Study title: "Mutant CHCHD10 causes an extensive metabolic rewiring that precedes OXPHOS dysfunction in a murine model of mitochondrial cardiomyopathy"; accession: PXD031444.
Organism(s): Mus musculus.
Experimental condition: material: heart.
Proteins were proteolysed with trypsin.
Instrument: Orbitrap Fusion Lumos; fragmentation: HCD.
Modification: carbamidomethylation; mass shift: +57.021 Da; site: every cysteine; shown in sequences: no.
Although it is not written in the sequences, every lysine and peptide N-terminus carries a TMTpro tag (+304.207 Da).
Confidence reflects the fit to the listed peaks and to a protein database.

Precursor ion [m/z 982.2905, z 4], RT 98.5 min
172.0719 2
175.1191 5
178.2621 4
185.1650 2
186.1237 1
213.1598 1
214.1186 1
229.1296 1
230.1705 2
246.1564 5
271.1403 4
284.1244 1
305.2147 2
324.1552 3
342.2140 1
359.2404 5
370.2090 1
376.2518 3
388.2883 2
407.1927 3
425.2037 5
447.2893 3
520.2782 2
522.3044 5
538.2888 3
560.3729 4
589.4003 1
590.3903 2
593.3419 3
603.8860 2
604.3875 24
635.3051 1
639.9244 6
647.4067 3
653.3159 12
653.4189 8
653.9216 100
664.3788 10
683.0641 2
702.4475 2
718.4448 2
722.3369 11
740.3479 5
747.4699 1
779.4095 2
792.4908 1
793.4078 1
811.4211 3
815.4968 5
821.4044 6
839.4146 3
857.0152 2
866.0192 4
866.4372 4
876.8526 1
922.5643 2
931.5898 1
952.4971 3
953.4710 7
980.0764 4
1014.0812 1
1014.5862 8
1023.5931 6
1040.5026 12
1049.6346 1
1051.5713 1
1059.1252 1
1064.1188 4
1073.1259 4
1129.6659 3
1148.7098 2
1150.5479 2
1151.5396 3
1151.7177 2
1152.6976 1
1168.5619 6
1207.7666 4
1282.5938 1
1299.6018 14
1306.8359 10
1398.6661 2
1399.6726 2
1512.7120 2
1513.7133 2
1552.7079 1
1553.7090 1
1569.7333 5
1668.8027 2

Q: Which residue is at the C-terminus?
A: Arginine [R].

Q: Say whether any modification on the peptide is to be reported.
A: No modification to report.

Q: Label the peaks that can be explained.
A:
mz,ion
175.1191,y1 +R
246.1564,y2 +A
359.2404,y3 +L
522.3044,y4 +Y
593.3419,y5 +A
664.3788,y6 +A
779.4095,y7 +D
866.4372,y8 +S
953.4710,y9 +S
1040.5026,y10 +S
1168.5619,y11 +Q
1299.6018,y12 +M
1398.6661,y13 +V
1512.7120,y14 +N
1569.7333,y15 +G
1668.8027,y16 +V
376.2518,b1 +A
447.2893,b2 +A
560.3729,b3 +L
647.4067,b4 +S
718.4448,b5 +A
1207.7666,b7 +GK
604.3875,b7++
1306.8359,b8 +V
653.9216,b8++
702.4475,b9++ +P
815.4968,b11++ +PE
866.0192,b12++ +T
922.5643,b13++ +I
980.0764,b14++ +D
1023.5931,b15++ +S
1073.1259,b16++ +V
1129.6659,b17++ +I
229.1296,y2-NH3
342.2140,y3-NH3
1150.5479,y11-H2O
1151.5396,y11-NH3
1552.7079,y15-NH3
857.0152,b12-H2O++
1014.5862,b15-H2O++
1064.1188,b16-H2O++
172.0719,int(GN)
185.1650,int(VI-CO)
186.1237,int(NV-CO)
213.1598,int(VI)
214.1186,int(NV)
271.1403,int(VGN)
324.1552,int(PPE)
370.2090,int(VGNV)
425.2037,int(PPET)
538.2888,int(PPETI)
589.4003,int(GKV)
653.3159,int(PPETID)
305.2147,tag ion
1399.6726,y13 iso1
1513.7133,y14 iso1
1553.7090,y15-NH3 iso1

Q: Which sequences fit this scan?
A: AALSAGKVPPETIDSVIVGNVMQSSSDAAYLAR (99%)

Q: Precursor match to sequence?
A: Theoretical m/z 982.2852; mass error +5.4 ppm.

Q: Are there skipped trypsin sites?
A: The count is 1, after K7.

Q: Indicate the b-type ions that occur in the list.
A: b1, b2, b3, b4, b5, b7, b8, b9, b11, b12, b13, b14, b15, b16 and b17.